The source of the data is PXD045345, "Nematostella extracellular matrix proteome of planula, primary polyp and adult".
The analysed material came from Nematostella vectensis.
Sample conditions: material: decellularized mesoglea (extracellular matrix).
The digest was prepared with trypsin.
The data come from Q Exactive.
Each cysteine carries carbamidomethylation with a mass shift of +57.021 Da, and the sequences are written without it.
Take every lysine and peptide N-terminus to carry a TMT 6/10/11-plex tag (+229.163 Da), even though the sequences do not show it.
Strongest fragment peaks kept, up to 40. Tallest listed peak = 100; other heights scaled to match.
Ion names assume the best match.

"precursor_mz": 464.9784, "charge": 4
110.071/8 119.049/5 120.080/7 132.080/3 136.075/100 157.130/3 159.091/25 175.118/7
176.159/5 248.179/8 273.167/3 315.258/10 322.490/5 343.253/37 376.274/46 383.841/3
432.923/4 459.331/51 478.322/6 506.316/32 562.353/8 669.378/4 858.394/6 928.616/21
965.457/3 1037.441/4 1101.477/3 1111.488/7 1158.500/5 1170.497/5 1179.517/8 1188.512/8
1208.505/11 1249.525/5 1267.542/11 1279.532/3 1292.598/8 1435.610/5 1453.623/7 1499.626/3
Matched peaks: 136.075: imm(Y), 159.091: imm(W), 273.167: y2-NH3++, 315.258: a1+, 343.253: b1+, 376.274: y1+, 478.322: a2+, 506.316: b2+, 562.353: y2+, 669.378: b3+, 1037.441: b6+, 1101.477: y7+, 1170.497: y8-H2O+, 1188.512: y8+, 1208.505: b8+
Proposed sequence: LYYSQDGNSWK with a calcium ion in place of two protons (+37.947 Da); the site is not settled (confidence 0.90)
Protein match: F5/8 type C domain-containing protein (NEMVEDRAFT_v1g86962, A7RMG0); Species: Nematostella vectensis